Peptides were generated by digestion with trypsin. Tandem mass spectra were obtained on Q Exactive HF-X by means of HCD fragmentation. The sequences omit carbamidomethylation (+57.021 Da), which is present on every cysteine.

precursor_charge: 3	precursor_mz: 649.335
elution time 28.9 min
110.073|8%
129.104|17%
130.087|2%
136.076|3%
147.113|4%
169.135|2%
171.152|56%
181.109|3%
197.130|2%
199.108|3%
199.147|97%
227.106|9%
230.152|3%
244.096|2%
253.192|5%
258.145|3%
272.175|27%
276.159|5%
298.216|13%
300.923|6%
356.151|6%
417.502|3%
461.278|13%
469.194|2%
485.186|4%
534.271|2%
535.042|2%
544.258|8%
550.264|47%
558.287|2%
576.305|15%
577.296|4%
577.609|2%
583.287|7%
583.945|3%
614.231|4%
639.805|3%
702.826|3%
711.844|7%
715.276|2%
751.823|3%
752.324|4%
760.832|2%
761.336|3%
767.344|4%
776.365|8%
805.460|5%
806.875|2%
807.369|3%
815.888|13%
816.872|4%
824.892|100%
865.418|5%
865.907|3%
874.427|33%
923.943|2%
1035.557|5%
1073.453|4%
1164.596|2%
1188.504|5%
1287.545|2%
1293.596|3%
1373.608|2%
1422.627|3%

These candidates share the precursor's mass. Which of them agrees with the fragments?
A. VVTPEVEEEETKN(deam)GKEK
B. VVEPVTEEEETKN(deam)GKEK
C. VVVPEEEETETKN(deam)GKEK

C. Compare the matched b and y ions: 7 for A, 8 for B and 11 for C.

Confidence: very strong, 99%
Matched peaks: 147.113 is y1, 276.159 is y2, 461.278 is y4, 576.305 is y5, 805.460 is y7, 1164.596 is y10, 711.844 is y12(2+), 776.365 is y13(2+), 824.892 is y14(2+), 550.264 is y14(3+), 874.427 is y15(2+), 583.287 is y15(3+), 199.147 is b2, 298.216 is b3, 129.104 is y1-H2O, 130.087 is y1-NH3, 258.145 is y2-H2O, 815.888 is y14-H2O(2+), 865.418 is y15-H2O(2+), 865.907 is y15-NH3(2+), 171.152 is a2, 169.135 is int. VP-CO, 197.130 is int. VP, 227.106 is int. PE, 230.152 is int. TK, 356.151 is int. PEE